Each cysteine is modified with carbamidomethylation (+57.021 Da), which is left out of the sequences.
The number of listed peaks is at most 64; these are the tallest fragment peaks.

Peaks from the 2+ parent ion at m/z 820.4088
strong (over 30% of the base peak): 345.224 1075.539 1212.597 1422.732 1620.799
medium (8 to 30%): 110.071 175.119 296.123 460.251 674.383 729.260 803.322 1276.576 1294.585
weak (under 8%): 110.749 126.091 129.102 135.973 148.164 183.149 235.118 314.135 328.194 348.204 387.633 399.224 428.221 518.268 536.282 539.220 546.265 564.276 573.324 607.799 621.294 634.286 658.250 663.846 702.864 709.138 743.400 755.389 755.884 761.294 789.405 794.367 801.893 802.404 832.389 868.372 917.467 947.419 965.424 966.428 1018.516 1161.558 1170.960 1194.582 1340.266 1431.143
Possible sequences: unknown
Neutral mass: 1638.803 Da

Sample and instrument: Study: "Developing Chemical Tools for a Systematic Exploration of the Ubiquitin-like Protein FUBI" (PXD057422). Species sampled: Homo sapiens. Conditions of this sample: strain: HEK293T; material: cell lysate pulldown; extract: neutravidin affinity pulldown. Protein cleavage by trypsin. The mass spectrometer used for acquisition was Orbitrap Exploris 480. Processing: isotope clusters collapsed and converted to charge 1; other peaks left as measured.